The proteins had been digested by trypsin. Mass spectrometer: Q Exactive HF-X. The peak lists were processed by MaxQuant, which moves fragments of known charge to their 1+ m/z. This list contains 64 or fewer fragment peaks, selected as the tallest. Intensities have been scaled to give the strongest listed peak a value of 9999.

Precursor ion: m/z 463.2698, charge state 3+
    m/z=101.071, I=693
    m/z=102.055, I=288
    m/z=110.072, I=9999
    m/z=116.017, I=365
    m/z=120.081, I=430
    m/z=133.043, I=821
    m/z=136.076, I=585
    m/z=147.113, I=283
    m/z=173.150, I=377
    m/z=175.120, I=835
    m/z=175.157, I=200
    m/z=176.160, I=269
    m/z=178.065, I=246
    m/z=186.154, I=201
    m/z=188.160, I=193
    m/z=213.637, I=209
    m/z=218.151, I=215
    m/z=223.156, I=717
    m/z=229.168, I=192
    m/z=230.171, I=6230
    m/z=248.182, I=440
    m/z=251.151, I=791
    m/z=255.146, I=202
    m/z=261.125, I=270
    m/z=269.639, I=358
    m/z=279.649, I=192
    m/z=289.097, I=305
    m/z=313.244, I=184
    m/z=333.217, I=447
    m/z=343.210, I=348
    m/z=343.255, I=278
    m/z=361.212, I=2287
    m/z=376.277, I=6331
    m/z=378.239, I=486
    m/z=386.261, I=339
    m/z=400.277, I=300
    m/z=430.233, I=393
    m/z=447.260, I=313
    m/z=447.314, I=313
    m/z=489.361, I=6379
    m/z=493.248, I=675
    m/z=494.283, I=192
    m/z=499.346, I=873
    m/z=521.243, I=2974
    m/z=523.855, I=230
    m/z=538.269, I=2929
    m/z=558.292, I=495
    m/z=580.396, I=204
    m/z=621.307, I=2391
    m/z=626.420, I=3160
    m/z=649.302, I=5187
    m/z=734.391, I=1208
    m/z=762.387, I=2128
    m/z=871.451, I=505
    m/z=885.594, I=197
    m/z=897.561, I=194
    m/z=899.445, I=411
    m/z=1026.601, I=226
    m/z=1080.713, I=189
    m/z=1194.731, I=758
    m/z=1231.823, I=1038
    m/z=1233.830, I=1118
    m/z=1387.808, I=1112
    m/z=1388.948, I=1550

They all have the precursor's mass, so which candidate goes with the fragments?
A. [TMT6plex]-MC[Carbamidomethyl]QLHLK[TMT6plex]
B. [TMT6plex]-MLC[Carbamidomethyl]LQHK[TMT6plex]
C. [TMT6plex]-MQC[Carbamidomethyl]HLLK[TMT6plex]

[TMT6plex]-MC[Carbamidomethyl]QLHLK[TMT6plex] (A). The b and y ion matches total 8 for A, 2 for B and 5 for C.

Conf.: almost certain
Peak assignments:
- 376.277: y1
- 489.361: y2
- 626.420: y3
- 361.212: b1
- 521.243: b2
- 649.302: b3
- 762.387: b4
- 899.445: b5
- 333.217: a1
- 493.248: a2
- 621.307: a3
- 734.391: a4
- 871.451: a5
- 1387.808: prec
- 223.156: int. LH-CO
- 251.151: int. LH
- 289.097: int. C[Carbamidomethyl]Q
- 101.071: Imm-Q
- 110.072: Imm-H
- 133.043: Imm-C(cam)
- 230.171: tag ion